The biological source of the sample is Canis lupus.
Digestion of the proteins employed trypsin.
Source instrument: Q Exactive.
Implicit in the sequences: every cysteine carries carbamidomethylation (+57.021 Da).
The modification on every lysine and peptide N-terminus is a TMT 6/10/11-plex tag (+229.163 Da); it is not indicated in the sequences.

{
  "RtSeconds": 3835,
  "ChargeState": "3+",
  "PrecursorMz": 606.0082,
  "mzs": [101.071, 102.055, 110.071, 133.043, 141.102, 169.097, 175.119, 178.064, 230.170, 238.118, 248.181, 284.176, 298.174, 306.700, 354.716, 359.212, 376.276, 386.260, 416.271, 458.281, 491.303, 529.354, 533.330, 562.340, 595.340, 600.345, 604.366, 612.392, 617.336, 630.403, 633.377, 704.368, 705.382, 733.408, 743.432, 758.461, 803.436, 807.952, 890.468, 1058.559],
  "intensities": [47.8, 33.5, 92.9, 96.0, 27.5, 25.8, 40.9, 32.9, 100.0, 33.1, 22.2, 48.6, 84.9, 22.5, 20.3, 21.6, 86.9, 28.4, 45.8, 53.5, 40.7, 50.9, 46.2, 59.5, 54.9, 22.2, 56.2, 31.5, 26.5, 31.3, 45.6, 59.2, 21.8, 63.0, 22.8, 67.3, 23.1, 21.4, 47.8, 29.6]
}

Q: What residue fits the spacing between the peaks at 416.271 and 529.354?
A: The gap is 113.083, which matches leucine or isoleucine (L/I), residue mass 113.084.

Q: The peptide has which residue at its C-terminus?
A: Arginine, i.e. R.

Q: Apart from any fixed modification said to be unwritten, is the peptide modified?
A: Negative.

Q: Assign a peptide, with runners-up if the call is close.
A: {"SVLTQPASVSGSLGQR": "99%"}

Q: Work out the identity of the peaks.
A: {"175.119": "y1", "617.336": "y6", "704.368": "y7", "803.436": "y8", "890.468": "y9", "1058.559": "y11", "416.271": "b2", "529.354": "b3", "630.403": "b4", "758.461": "b5", "612.392": "b4-H2O", "101.071": "Q immonium", "230.170": "cleaved tag"}

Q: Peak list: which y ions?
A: y1, y6, y7, y8, y9 and y11.